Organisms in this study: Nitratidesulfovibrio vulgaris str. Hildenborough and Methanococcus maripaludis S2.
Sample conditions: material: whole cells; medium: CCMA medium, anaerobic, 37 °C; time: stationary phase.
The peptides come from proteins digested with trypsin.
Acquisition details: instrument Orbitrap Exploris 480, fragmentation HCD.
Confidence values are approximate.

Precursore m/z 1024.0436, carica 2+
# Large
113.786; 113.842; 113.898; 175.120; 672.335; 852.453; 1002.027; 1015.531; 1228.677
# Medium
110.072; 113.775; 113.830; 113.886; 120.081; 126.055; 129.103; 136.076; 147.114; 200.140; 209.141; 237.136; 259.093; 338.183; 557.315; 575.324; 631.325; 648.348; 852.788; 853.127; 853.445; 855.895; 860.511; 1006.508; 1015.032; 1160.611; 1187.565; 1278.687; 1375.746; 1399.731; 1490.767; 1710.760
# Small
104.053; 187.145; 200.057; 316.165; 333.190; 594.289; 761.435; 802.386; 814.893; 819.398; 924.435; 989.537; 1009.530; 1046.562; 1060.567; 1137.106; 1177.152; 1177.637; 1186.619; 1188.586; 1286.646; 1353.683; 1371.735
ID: TLEGRDFPAAEVIPFASAR (high, 99%)
Chemical formula: C92H143N25O28; Calculated mass: 2046.0534 Da; Intensity explained: 43%; Protein's organism: Nitratidesulfovibrio vulgaris; Order not fixed by the main ion series: T1-E3, G4-R5, P8-A10, P14-A16, S17-A18
Peaks accounted for:
- immonium F, 120.081
- y1, 175.120
- a2, 187.145
- y3-NH3, 316.165
- y3, 333.190
- b5, 557.315
- b11^2+, 594.289
- y6-NH3, 631.325
- y6, 648.348
- b6, 672.335
- y7, 761.435
- b7-NH3, 802.386
- b7, 819.398
- y16^2+, 852.453
- y8, 860.511
- y9, 989.537
- p-H2O^2+, 1015.032
- p-NH3^2+, 1015.531
- b11, 1187.565
- y12, 1228.677
- b12, 1286.646
- a13, 1371.735
- y13, 1375.746
- b13, 1399.731
- y14, 1490.767